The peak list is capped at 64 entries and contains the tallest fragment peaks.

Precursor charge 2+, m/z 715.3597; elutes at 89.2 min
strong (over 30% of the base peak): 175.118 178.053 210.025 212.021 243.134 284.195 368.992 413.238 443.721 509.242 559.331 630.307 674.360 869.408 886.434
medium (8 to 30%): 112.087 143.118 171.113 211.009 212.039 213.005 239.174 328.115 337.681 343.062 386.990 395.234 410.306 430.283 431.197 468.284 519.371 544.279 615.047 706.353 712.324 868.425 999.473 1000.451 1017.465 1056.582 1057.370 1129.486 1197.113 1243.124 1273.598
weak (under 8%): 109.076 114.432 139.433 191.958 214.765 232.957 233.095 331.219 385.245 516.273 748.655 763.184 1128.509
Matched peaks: {"y1 +R": 175.12, "y2 +R": 331.22, "y3 +V": 430.28, "y4 +E": 559.33, "y5 +D": 674.36, "y7 +PD": 886.43, "y7 2+": 443.72, "y8 +M": 1017.47, "y8 2+": 509.24, "y10 2+ +LE": 630.31, "b2 +GL": 171.11, "b3 +L": 284.20, "b4 +E": 413.24, "b5 +M": 544.28, "y7-H2O": 868.43, "y7-NH3": 869.41, "y8-H2O": 999.47, "y8-NH3": 1000.45, "y9-H2O": 1128.51, "y9-NH3": 1129.49, "a2": 143.12, "a4": 385.25, "p-H2O 2+": 706.35, "internal-LE": 243.13, "internal-PDD": 328.12, "internal-PDDEVR": 712.32, "R-NH3 immonium": 112.09}
Likeliest peptide: GLLEMPDDEVRR (0.99)
Modifications: none
Elemental formula: C59H100N18O21S
Theoretical neutral mass: 1428.7031 Da
Intensity explained: 55%
Cleavages seen: 9 of 11
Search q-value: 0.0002
Order not shown by the fragments: G1-L2, P6-D7

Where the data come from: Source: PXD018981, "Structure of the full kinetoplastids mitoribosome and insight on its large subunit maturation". Species in the dataset: Leishmania tarentolae and Trypanosoma cruzi cruzi. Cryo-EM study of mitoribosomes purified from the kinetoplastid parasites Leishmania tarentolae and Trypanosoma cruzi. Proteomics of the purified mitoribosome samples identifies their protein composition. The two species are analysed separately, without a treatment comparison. Protease for the digest: trypsin. Mass spectrometer: Q Exactive.